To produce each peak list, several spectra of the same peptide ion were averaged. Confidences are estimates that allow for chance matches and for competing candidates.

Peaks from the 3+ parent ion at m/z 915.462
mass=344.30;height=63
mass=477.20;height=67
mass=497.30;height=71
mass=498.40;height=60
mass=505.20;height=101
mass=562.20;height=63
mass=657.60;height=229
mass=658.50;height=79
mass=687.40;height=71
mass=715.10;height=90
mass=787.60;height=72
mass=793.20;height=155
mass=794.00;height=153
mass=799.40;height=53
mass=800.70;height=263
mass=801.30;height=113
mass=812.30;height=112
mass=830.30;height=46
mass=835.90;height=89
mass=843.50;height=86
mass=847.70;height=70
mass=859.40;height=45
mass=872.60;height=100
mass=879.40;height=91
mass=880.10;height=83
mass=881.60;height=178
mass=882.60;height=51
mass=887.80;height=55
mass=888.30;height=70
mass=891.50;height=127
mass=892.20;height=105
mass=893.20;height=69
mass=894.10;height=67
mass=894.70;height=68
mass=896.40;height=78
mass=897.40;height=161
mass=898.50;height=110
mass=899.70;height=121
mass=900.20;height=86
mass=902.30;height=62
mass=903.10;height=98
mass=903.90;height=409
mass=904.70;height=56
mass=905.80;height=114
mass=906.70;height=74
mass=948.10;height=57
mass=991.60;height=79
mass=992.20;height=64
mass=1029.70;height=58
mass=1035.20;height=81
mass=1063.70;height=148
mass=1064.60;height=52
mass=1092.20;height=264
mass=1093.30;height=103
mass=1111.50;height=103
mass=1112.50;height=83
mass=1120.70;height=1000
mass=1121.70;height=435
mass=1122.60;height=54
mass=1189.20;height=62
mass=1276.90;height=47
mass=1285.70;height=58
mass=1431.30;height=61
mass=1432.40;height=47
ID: Q(pyro)GAAGHGGGSSLSHEDALSLLEGLVSRR
Posterior probability: 90%
Formula: C114H186N38O41
Calculated monoisotopic mass: 2743.3638 Da
Intensity explained: 41%
Identified fragments:
y6: 687.40
y6^2: 344.30
y12^2: 657.60
y13^2: 715.10
y16^2: 891.50
y17^2: 948.10
y18^2: 991.60
y19^2: 1035.20
y20^2: 1063.70
y21^2: 1092.20
y22^2: 1120.70
y23^2: 1189.20
y23^3: 793.20
y24^3: 812.30
y25^3: 835.90
b6: 505.20
b7: 562.20
b22^2: 1029.70
b27^2: 1285.70
b20-18^2: 899.70

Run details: Sample origin: Rattus norvegicus. Note that fragmentation was by CID. Fragments were measured at unit resolution, so match them within 0.5 m/z.